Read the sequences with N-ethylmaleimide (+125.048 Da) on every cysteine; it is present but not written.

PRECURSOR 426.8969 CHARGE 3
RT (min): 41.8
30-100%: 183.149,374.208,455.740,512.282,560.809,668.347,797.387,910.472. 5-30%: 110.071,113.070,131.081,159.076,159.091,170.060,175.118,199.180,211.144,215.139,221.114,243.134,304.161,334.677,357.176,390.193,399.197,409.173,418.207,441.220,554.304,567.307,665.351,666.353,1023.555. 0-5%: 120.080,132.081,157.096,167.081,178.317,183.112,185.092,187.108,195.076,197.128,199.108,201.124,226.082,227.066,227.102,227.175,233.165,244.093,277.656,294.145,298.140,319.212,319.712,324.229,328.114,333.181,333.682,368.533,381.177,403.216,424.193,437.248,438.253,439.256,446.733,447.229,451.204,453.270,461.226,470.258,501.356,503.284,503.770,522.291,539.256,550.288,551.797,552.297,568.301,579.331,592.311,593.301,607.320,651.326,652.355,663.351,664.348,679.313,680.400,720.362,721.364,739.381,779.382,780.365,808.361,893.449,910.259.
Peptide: ASPLLENLHER (0.99)
Formula: C55H91N17O18
Monoisotopic mass: 1277.6728 Da
Precursor error: -3.1 ppm
Explained intensity: 78%
Cleavages seen: 10 of 10
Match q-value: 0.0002
Taxon: Rhodotorula toruloides
Measured neutral mass: 1277.669 Da
Residues whose order the peaks leave open: none
What each peak is: 175.118 y1, 304.161 y2, 441.220 y3, 221.114 y3(2+), 554.304 y4, 277.656 y4(2+), 668.347 y5, 334.677 y5(2+), 797.387 y6, 399.197 y6(2+), 910.472 y7, 455.740 y7(2+), 1023.555 y8, 512.282 y8(2+), 560.809 y9(2+), 374.208 y9(3+), 403.216 y10(3+), 159.076 b2, 424.193 y3-17, 651.326 y5-17, 779.382 y6-18, 780.365 y6-17, 390.193 y6-18(2+), 893.449 y7-17, 446.733 y7-18(2+), 447.229 y7-17(2+), 503.770 y8-17(2+), 551.797 y9-18(2+), 552.297 y9-17(2+), 131.081 a2, 157.096 int SP-28, 167.081 int SP-18, 183.149 int PL-28, 185.092 int SP, 199.180 int LL-28, 211.144 int PL, 215.139 int LE-28, 226.082 int EN-18, 227.175 int LL, 243.134 int LE, 244.093 int EN, 324.229 int PLL, 357.176 int LEN, 453.270 int PLLE, 470.258 int LLEN, 680.400 int PLLENL, 110.071 H immonium

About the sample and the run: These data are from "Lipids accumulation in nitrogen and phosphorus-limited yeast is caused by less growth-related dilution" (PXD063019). Species listed for the study: Yarrowia lipolytica and Rhodotorula toruloides. Conditions of this sample: strain: IFO0880; material: cells; method: label-free data-dependent acquisition, Orbitrap Fusion Lumos. For digestion, trypsin was used. Peptides were fragmented with HCD.